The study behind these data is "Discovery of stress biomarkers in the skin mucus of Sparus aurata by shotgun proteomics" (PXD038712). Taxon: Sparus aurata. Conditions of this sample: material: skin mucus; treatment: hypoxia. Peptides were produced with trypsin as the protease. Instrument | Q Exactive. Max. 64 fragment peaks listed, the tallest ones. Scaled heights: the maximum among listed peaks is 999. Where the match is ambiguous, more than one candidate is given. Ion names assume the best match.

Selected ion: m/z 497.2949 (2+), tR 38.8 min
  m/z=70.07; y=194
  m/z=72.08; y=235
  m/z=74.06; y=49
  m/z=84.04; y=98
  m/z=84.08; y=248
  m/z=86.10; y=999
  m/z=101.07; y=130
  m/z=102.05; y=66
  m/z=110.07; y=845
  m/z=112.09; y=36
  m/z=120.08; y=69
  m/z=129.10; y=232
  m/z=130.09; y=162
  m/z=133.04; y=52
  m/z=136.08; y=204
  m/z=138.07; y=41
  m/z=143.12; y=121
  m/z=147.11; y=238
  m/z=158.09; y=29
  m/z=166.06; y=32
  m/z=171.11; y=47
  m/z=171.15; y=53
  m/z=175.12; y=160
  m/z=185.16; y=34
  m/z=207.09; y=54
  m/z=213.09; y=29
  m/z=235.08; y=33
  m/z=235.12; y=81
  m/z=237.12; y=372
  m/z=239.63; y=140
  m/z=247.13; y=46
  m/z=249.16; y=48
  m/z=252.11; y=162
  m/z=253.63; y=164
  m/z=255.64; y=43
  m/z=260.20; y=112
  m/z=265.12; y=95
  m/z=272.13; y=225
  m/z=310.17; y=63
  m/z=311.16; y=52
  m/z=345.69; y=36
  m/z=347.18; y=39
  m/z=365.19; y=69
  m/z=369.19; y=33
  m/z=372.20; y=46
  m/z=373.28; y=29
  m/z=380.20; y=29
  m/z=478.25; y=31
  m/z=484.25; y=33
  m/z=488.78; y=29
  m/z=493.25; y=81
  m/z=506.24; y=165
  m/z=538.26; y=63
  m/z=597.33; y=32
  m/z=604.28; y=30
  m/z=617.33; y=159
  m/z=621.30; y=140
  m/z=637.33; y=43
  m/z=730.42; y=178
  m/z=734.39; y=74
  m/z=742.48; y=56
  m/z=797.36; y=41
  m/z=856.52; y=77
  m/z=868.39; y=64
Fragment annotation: y1 +K at 147.11 | y2 +L at 260.20 | y3 +L at 373.28 | y6 +IQQ at 742.48 | y7 +N at 856.52 | b2 +HN at 252.11 | b3 +I at 365.19 | b4 +Q at 493.25 | b4++ at 247.13 | b5 +Q at 621.30 | b5++ at 311.16 | b6 +L at 734.39 | y1-H2O at 129.10 | y1-NH3 at 130.09 | b2-NH3 at 235.08 | b3-H2O at 347.18 | b5-NH3 at 604.28 | parent-NH3++ at 488.78 | internal-NIQQ at 484.25 | immonium Q-NH3 at 84.04 | immonium K-NH3 at 84.08 | immonium L/I at 86.10 | immonium Q at 101.07 | immonium H at 110.07
Candidates:
1. HNIQQLLK, 65%
2. HNIQQILK, 30%
Observed mass: 992.575 Da
Likely co-fragmented peptide: RDPHLAC[Carbamidomethyl]VAYER (3+, m/z 496.24): y1 at 175.12 | b2 at 272.13 | b3 at 369.19 | b4 at 506.24 | y4 at 538.26 | y5 at 637.33 | y6 at 797.36 | y7 at 868.39